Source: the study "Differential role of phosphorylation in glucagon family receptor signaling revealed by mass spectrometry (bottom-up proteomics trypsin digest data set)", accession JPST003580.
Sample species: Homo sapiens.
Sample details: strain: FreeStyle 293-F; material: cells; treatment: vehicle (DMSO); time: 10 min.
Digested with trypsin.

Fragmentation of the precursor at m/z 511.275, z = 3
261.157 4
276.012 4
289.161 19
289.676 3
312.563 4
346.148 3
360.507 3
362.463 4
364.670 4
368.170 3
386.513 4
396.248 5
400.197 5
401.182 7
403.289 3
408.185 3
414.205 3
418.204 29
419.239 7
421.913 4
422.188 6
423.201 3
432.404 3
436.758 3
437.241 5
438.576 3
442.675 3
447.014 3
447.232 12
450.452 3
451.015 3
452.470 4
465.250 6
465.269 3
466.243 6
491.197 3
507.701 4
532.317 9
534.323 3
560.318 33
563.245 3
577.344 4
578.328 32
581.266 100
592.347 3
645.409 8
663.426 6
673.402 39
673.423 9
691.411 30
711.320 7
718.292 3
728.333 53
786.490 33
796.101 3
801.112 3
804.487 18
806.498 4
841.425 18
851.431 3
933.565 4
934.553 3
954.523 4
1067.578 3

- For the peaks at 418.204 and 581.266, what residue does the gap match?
  For a gap of 163.062, the match is tyrosine (Y), with residue mass 163.063.

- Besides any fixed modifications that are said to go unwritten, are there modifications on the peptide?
  Nope.

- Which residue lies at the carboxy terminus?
  R = arginine.

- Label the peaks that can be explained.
  y2 +NR at 289.161, y3 +E at 418.204, y4 +Y at 581.266, y5 +F at 728.333, y5++ at 364.670, y6 +L at 841.425, y8 +LI at 1067.578, b5 at 578.328, b6 +I at 691.411, y3-H2O at 400.197, b4-H2O at 447.232, b5-H2O at 560.318, b6-H2O at 673.402, b7-H2O at 786.490, int(LF) at 261.157

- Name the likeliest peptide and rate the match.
  EVVHLILFYENR [almost certain, 99%]

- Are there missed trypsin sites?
  Count: 0.

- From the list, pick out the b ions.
  b5 and b6.